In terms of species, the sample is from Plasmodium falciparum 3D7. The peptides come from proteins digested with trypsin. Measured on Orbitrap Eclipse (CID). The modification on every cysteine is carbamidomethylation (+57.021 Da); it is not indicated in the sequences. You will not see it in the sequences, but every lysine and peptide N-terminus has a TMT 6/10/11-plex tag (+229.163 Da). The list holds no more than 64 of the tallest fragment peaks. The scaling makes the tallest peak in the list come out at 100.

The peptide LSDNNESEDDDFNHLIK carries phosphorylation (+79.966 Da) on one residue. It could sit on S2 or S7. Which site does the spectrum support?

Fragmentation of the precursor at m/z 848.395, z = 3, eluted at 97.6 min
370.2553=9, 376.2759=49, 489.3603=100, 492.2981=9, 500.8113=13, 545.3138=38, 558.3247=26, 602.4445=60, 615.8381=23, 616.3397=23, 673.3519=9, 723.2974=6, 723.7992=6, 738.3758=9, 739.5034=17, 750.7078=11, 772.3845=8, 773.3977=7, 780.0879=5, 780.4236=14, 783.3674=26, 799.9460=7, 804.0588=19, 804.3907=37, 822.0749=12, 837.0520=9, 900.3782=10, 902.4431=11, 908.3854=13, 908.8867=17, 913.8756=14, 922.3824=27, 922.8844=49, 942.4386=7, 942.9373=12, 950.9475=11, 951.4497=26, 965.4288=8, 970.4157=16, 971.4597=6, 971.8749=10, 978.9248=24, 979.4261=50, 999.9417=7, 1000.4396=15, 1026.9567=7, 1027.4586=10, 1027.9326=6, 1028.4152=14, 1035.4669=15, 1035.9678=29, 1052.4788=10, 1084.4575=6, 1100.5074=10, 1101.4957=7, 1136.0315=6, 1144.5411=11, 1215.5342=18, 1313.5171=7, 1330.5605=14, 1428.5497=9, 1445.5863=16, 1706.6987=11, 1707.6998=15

Supporting ion data: b3 at 545.3138, b5 at 773.3977 and b6 at 902.4431. Fit: S7, not S2. Site: S7. Peptide: LSDNNES(+79.97)EDDDFNHLIK.

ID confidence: near certain, 99%
Assignments:
376.2759 y1
489.3603 y2
602.4445 y3
739.5034 y4
370.2553 y4^2+
500.8113 y6^2+
558.3247 y7^2+
615.8381 y8^2+
673.3519 y9^2+
999.9417 y14^2+
545.3138 b3
773.3977 b5
902.4431 b6
1313.5171 b9
1428.5497 b10
1084.4575 b16^2+
492.2981 y6-NH3^2+
772.3845 y11-H3PO4^2+
950.9475 y14-H3PO4^2+
971.4597 b7-H3PO4
1100.5074 b8-H3PO4
1215.5342 b9-H3PO4
1330.5605 b10-H3PO4
1445.5863 b11-H3PO4
1706.6987 b13-H3PO4
922.3824 b14-H3PO4^2+
978.9248 b15-H3PO4^2+
1035.4669 b16-H3PO4^2+
616.3397 y8^2+ iso1
922.8844 b14-H3PO4^2+ iso1
979.4261 b15-H3PO4^2+ iso1
1000.4396 y14^2+ iso1
1035.9678 b16-H3PO4^2+ iso1
1707.6998 b13-H3PO4 iso1